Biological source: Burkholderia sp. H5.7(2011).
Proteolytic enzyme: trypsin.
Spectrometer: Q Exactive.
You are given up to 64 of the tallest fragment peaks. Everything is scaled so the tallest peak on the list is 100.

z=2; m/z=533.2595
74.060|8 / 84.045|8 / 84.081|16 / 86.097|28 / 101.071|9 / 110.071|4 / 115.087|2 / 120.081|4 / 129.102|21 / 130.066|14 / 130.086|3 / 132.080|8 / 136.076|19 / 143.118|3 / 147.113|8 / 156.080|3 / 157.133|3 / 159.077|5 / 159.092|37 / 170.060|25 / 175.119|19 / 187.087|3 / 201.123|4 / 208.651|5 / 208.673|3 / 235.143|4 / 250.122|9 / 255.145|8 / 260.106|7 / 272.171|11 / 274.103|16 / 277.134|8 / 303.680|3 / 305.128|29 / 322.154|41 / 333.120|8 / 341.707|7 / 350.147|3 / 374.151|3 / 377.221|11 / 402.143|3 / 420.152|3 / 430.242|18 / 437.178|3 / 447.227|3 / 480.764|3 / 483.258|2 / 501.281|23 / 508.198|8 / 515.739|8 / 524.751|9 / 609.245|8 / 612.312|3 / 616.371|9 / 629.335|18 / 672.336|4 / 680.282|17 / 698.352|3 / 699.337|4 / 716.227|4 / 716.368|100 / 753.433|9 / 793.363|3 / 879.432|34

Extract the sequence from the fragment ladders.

With m/z 533.2595 and charge 2+, the precursor has a neutral mass of 1064.504 Da.

The y ladder begins at 19.018 (water plus a proton) and is read from the C-terminus:
y1 175.119: +156.101 = R
y2 272.171: +97.052 = P
y4 430.242: +158.071 = a gap consistent with A + S, or G + T
y5 501.281: +71.039 = A
y6 629.335: +128.054 = Q
y7 716.368: +87.033 = S
y8 879.432: +163.064 = Y
MH+ - last y ion: 186.08 = W

b ladder (N-terminus first), start = proton (1.007):
b2 350.147: +349.140 = a gap consistent with W + Y
b3 437.178: +87.031 = S

Reading, N- to C-terminus: WYSQA<158.071>PR (unresolved stretches are given as masses).

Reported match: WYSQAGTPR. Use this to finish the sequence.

Gap 158.071 -> GT (158.069)
Its calculated mass is 1064.504 Da, and the precursor gives 1064.504.

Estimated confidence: 99%
Peaks accounted for:
mz,ion
74.060,imm(T)
84.045,imm(Q-NH3)
101.071,imm(Q)
136.076,imm(Y)
159.077,int GT
159.092,imm(W)
175.119,y1
255.145,y2-NH3
272.171,y2
322.154,a2
350.147,b2
430.242,y4
437.178,b3
501.281,y5
524.751,parent-NH3++
612.312,y6-NH3
629.335,y6
698.352,y7-H2O
699.337,y7-NH3
716.368,y7
879.432,y8